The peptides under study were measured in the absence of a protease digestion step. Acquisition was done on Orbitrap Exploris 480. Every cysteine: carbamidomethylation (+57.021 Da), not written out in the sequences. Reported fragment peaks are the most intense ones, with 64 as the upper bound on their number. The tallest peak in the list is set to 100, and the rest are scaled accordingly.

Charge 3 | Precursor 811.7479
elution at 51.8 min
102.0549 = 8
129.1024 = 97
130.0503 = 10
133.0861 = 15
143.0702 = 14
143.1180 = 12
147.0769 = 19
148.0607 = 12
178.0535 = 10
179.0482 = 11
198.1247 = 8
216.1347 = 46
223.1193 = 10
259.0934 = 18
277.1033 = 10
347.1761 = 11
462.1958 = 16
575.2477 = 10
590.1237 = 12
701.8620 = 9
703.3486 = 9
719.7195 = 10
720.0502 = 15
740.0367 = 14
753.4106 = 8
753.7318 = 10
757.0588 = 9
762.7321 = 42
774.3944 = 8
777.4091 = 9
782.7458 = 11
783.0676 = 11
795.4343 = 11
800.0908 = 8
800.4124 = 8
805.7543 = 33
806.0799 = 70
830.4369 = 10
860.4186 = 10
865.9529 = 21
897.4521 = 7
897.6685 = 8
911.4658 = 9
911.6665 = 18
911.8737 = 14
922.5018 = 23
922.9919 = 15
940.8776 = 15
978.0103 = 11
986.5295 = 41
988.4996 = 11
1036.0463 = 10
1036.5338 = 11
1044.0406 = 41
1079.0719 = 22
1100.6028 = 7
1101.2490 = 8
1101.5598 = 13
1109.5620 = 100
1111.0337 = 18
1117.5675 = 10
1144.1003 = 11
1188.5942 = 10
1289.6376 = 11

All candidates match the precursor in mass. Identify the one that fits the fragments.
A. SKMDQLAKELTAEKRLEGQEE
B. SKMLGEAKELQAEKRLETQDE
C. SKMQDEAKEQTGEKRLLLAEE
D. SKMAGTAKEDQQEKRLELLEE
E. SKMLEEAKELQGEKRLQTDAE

The peptide is SKMDQLAKELTAEKRLEGQEE (A).

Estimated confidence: 99%
Labelled peaks: 1109.56 = y19²⁺, 806.08 = parent-NH3³⁺, 216.13 = b2, 1044.04 = y18²⁺, 986.53 = b17²⁺, 805.75 = parent-H2O³⁺, 922.50 = y16²⁺, 1079.07 = b19²⁺, 865.95 = y15²⁺, 259.09 = y2-H2O, 462.20 = b4, 740.04 = y19³⁺, 148.06 = y1, 782.75 = y20³⁺, 988.50 = y8, 978.01 = b17-NH3²⁺, 1289.64 = y11, 347.18 = b3, 130.05 = y1-H2O, 830.44 = y14²⁺, 1117.57 = y9, 860.42 = y7, 277.10 = y2, 1188.59 = y10, 703.35 = b6, 701.86 = y12²⁺, 102.05 = immonium E, 774.39 = b7, 198.12 = b2-H2O